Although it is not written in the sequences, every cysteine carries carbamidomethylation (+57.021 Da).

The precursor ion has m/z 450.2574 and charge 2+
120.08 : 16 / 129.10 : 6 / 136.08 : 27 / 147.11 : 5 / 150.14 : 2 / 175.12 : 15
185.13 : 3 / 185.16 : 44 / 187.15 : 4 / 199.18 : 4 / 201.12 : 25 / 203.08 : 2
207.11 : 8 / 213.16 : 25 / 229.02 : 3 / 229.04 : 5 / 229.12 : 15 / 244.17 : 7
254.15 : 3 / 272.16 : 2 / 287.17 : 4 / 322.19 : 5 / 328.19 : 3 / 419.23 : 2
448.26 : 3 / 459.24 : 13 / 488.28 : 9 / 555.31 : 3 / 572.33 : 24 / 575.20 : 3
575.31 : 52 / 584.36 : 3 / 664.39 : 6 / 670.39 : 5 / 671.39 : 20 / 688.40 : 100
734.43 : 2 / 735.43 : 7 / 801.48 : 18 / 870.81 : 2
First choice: DLVLHFR
Assignment confidence: very strong, 99%
Precursor error: -2.5 ppm; Matched intensity: 27%; Bond coverage: 5 of 6; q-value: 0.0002; From protein: Late secretory pathway protein AVL9 homolog (AVL9, Q8NBF6); Position in protein: 182-188; Precursor neutral mass: 898.500 Da; Order not shown by the fragments: D1-L2
Peak labels:
Imm-F: 120.08
y1: 175.12
a2: 201.12
b2: 229.12
y2: 322.19
b3: 328.19
y3: 459.24
y4-17: 555.31
y4: 572.33
y5: 671.39

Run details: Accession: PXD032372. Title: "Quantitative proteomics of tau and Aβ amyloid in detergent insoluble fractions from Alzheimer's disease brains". The sample is from Homo sapiens. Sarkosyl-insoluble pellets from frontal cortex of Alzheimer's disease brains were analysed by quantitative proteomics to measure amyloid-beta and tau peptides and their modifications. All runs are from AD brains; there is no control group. Experimental condition: material: frontal cortex; clinical group: Alzheimer's disease. The digest was prepared with trypsin. The instrument was Orbitrap Eclipse, and the fragmentation method was HCD.